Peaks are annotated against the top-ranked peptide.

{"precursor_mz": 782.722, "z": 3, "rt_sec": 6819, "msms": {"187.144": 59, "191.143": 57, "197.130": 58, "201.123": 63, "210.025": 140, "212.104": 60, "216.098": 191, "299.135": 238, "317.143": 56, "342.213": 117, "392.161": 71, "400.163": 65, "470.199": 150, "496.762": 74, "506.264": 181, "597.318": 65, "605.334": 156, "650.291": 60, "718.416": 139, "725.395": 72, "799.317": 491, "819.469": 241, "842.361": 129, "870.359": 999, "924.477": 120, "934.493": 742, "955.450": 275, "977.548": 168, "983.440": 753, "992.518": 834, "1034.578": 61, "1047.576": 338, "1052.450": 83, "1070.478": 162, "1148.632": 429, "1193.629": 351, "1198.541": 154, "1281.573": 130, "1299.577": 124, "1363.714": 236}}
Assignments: y4 = 506.264 | y5 +V = 605.334 | y6 +I = 718.416 | y7 +T = 819.469 | y8 +D = 934.493 | y9 +I = 1047.576 | y10 +T = 1148.632 | y12 +SQ = 1363.714 | b4 = 470.199 | b7 +AEE = 799.317 | b7²⁺ = 400.163 | b8 +A = 870.359 | b9 +I = 983.440 | b10 +S = 1070.478 | b11 +Q = 1198.541 | b12 +T = 1299.577 | b12²⁺ = 650.291 | b10-H2O = 1052.450 | b12-H2O = 1281.573 | a8 = 842.361 | a9 = 955.450 | int. IS = 201.123 | int. SQ = 216.098 | int. SQT-H2O = 299.135 | int. SQT = 317.143
Candidate sequences:
  [-17.0265]-QSRDAEEAISQTIDTIVDMIK, probability 99%
Elemental formula: C98H164N26O38S
Calculated mass: 2345.1421 Da
Explained intensity: 74%
From protein: Collagen alpha-1(VI) chain (COL6A1, P12109)
Residues: 220-240
Species: Homo sapiens

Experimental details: Sample organism: Homo sapiens. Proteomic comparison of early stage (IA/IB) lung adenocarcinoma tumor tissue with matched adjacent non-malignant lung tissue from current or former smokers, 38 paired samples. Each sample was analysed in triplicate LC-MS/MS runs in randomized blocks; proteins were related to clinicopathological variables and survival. Sample conditions: material: lung tissue; clinical group: adjacent non-malignant lung tissue; method: nanoLC-MS/MS, Q Exactive Plus, data-dependent, label-free. MS/MS fragmentation: HCD.